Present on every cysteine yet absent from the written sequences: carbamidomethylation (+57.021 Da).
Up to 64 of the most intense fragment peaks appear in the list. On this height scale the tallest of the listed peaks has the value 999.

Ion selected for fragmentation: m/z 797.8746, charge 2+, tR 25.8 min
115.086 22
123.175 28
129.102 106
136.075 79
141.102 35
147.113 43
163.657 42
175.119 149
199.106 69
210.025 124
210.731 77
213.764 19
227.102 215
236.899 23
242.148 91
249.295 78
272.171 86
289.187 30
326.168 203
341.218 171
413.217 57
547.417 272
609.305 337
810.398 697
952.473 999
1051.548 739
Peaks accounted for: y1-H2O+ 129.10, y1+ 147.11, internal-PE-CO 199.11, internal-PE 227.10, internal-VAA 242.15, y7+ 810.40, y9+ 952.47, y10+ 1051.55
Best match: MADPEVAASATEFQK (confidence 0.90)
Mods: none
Calculated monoisotopic mass: 1593.7345 Da
Mass error: +0.1 ppm
Intensity explained: 62%
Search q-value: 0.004
Protein: Prokaryotic-type class I peptide chain release factors domain-containing protein (CHLRE_16g673617v5, A0A2K3CVR4)
Position in protein: 19-33
Taxon: Chlamydomonas reinhardtii
Neutral mass: 1593.735 Da

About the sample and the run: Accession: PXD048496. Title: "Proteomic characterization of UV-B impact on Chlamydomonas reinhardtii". Sample organism: Chlamydomonas reinhardtii. Experimental condition: material: cells, membrane-enriched pellet; treatment: UV-B; time: 16 h; medium: High Salt Medium. Cleaved with trypsin. Instrument of acquisition: Q Exactive HF.